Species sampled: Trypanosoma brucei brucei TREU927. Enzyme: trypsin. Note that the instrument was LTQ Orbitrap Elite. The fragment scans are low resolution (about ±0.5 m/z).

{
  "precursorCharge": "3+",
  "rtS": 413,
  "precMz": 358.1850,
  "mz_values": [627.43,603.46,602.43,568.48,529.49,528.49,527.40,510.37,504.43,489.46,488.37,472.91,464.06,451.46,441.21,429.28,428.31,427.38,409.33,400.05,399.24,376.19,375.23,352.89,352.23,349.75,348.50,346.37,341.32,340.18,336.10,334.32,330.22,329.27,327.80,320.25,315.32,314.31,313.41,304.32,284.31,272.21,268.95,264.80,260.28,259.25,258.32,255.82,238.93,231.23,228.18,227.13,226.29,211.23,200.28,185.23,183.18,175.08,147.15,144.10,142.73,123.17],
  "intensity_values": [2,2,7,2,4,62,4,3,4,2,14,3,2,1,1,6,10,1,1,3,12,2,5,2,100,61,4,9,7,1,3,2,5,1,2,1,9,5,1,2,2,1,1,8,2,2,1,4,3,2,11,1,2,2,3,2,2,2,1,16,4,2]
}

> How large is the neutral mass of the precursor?
1071.533 Da; that is (m/z − 1.00728) times 3.

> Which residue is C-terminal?
Lysine, written K.

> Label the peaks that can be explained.
399.24: y3, 528.49: y4, 264.80: y4++, 314.31: y5++, 349.75: y6++, 472.91: y8++, 375.23: b3, 428.31: b4-H2O, 352.23: precursor-H2O+++, 376.19: b3 isotope, 400.05: y3 isotope, 529.49: y4 isotope

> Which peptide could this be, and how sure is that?
QFVAVEDHK (almost certain)

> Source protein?
Pentacotripeptide-repeat region of PRORP domain-containing protein (Tb08.11J15.790, Q57YK5), residues 221 to 229.

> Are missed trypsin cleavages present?
Zero missed sites.

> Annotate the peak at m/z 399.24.
The ion observed at m/z 399.24 is y3. It represents the last 3 residues (DHK), charge 1+.